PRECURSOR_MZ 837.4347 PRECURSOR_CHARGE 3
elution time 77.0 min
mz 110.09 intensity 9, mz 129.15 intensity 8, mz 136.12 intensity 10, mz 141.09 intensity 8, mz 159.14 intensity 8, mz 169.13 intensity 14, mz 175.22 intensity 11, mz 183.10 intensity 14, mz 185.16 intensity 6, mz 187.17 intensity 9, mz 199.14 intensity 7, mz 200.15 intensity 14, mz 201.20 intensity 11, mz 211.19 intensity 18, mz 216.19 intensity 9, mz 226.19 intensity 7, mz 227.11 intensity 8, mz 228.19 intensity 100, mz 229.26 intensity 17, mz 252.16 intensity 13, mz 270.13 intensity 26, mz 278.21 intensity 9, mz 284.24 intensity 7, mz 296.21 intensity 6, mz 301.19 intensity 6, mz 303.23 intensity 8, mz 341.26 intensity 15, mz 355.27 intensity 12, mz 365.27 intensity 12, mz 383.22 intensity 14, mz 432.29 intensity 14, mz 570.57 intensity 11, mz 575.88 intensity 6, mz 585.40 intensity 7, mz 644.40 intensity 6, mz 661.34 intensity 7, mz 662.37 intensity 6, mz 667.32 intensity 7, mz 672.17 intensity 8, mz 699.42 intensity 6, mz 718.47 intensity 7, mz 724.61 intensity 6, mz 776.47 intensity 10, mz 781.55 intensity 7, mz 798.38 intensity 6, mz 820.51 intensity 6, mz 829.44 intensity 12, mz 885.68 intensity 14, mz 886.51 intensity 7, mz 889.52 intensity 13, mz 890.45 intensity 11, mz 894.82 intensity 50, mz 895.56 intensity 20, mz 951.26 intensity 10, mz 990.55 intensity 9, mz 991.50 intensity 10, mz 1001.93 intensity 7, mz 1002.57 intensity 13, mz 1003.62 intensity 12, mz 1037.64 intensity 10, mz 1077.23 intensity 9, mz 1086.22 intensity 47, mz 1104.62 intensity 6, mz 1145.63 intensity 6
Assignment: LNLPATLPEGYHTLTLTQDEQR (confidence 99%)
Modifications: none
Error: +0.4 ppm
Matched intensity: 41%
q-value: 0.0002
Stretches of unproven order: L1-N2, P4-T6, G10-Y11, H12-L14, T17-D19
Marked peaks: y1 = 175.22, y2 = 303.23, y3 = 432.29, y6 = 776.47, y7 = 889.52, y8 = 990.55, y13^2 = 781.55, y15^2 = 894.82, y16^2 = 951.26, b2 = 228.19, b3 = 341.26, b8 = 820.51, b11^2 = 585.40, b20^2 = 1104.62, y15-H2O^2 = 885.68, b2-NH3 = 211.19, a2 = 200.15, Imm-H = 110.09, Imm-Y = 136.12

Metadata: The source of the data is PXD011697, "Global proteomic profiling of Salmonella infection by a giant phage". The sample: organism: Salmonella enterica serovar Typhimurium; material: cells; medium: M9CA medium with glucose. Protein cleavage by trypsin. MS used: Orbitrap Fusion Lumos. MS2 resolution: low (0.5 m/z tolerance).